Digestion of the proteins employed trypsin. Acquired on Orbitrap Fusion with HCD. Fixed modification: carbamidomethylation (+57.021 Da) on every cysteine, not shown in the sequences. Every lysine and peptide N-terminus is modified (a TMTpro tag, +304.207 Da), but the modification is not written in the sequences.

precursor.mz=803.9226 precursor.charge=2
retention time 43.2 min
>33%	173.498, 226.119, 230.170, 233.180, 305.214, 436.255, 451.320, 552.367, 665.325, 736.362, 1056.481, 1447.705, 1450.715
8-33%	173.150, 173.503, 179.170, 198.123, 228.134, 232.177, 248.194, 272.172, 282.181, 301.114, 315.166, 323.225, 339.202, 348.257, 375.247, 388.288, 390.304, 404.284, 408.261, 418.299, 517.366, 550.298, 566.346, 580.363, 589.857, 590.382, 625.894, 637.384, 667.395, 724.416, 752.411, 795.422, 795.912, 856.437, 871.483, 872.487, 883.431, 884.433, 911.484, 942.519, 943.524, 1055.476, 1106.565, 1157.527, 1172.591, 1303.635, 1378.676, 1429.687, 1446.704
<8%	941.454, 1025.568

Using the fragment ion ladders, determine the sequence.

The 2+ precursor ion, m/z 803.9226, has neutral mass 1605.831 Da.

y ladder (C-terminus first), start = water + proton (19.018):
y1 451.320: +432.302 = K(+304.21)
y2 552.367: +101.047 = T
y3 667.395: +115.028 = D
y4 724.416: +57.021 = G
y5 871.483: +147.067 = F
y6 942.519: +71.036 = A
The gap from the last y ion to the whole peptide (MH+) is 664.32, which corresponds to an unresolved gap

From a start of one proton (1.007), the b ions read from the N-terminal end:
b1 436.255: +435.248 = M with the terminal +304.21
b2 550.298: +114.043 = N
b3 665.325: +115.027 = D
b4 736.362: +71.037 = A
b5 883.431: +147.069 = F
b7 1055.476: +172.045 = a gap (could be D + G, in either order)
The gap from the last b ion to the whole peptide (MH+, less water) is 533.35, which corresponds to a gap (could be K(+304.21) + T, in either order)

Result: MNDAFGDTK, 1605.832 Da (calculated).

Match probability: 99%
Assignments:
- int. NDA, 301.114
- cleaved tag, 305.214
- a1+, 408.261
- b1+, 436.255
- y1+, 451.320
- b2+, 550.298
- y2+, 552.367
- b3+, 665.325
- y3+, 667.395
- y4+, 724.416
- b4+, 736.362
- y5+, 871.483
- b5+, 883.431
- y6+, 942.519
- b7+, 1055.476